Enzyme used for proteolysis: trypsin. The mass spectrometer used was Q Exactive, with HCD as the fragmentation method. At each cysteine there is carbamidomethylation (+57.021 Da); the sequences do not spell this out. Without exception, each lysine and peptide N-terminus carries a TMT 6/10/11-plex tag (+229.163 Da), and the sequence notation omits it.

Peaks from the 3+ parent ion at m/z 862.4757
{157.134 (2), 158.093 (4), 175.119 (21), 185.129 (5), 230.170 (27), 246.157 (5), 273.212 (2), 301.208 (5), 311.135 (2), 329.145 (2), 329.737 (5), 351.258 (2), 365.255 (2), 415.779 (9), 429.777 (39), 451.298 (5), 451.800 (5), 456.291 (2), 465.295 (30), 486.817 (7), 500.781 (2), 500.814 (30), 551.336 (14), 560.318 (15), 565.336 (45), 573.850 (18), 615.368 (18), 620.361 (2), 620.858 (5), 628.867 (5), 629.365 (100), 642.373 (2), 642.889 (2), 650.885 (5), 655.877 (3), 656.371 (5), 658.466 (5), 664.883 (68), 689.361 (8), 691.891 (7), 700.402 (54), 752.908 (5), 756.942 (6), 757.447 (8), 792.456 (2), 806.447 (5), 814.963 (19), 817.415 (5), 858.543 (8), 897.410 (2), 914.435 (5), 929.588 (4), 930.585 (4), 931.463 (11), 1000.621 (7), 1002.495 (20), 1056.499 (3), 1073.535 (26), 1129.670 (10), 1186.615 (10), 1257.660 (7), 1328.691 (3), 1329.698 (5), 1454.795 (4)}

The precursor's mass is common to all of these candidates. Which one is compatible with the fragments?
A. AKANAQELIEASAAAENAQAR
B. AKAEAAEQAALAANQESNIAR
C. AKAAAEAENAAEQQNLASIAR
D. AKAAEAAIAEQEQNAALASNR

It is B, AKAEAAEQAALAANQESNIAR. Matched b and y ions per candidate: 7 for A, 28 for B, 9 for C and 12 for D.

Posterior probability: 0.99
Ion assignments: [(175.12, "y1"), (246.16, "y2"), (560.32, "y5"), (689.36, "y6"), (817.42, "y7"), (931.46, "y8"), (1002.50, "y9"), (1073.54, "y10"), (1186.62, "y11"), (1257.66, "y12"), (1328.69, "y13"), (301.21, "b1"), (658.47, "b2"), (329.74, "b2^2"), (365.26, "b3^2"), (858.54, "b4"), (429.78, "b4^2"), (929.59, "b5"), (465.30, "b5^2"), (1000.62, "b6"), (500.81, "b6^2"), (1129.67, "b7"), (565.34, "b7^2"), (629.37, "b8^2"), (664.88, "b9^2"), (700.40, "b10^2"), (756.94, "b11^2"), (792.46, "b12^2"), (158.09, "y1-17"), (914.44, "y8-17"), (1056.50, "y10-17"), (456.29, "b5-18^2"), (620.36, "b8-18^2"), (655.88, "b9-18^2"), (656.37, "b9-17^2"), (691.89, "b10-17^2"), (273.21, "a1"), (157.13, "internal AL-28"), (185.13, "internal AL"), (311.14, "internal AEQ-18"), (329.15, "internal AEQ"), (230.17, "cleaved tag"), (757.45, "b11^2 13C"), (930.59, "b5 13C")]